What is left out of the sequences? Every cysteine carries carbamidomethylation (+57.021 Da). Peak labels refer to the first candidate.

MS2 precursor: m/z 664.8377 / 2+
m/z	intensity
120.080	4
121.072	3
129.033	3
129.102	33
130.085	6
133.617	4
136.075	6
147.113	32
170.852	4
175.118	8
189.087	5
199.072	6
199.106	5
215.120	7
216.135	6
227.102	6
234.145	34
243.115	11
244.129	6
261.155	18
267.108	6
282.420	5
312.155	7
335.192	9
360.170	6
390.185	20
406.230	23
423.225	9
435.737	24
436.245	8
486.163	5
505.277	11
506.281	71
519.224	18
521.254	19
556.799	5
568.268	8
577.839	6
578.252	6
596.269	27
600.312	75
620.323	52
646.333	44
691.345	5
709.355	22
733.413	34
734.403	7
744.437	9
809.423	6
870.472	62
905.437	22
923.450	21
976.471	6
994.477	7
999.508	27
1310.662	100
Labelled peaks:
y1	147.113
y2	234.145
y3	335.192
y4	406.230
y5	521.254
y6	620.323
y7	733.413
y8	870.472
y8(2+)	435.737
y9	999.508
y10(2+)	556.799
y11(2+)	600.312
b5	596.269
b6	709.355
b8	923.450
b9	994.477
y1-H2O	129.102
y1-NH3	130.085
y2-H2O	216.135
b2-H2O	199.072
b3-H2O	312.155
b5-H2O	578.252
b6-H2O	691.345
b8-H2O	905.437
b9-H2O	976.471
a2	189.087
a5	568.268
internal EH	267.108
Top candidate: ESLEHIVDATSK, 99%
Calculated mass: 1327.6620 Da; Bonds covered: 11 of 11; Residues the ladder does not order: none

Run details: Species in the dataset: Spodoptera frugiperda and Trichoplusia ni. Recorded for this sample: strain: High Five; material: cells; extract: tryptic peptides, high pH reversed-phase prefractionated; method: MaxQuant Andromeda peak list, HCD FTMS. Cleaved with trypsin. These are deconvoluted peaks, so an ion of higher charge, the precursor included, can appear at its 1+ m/z.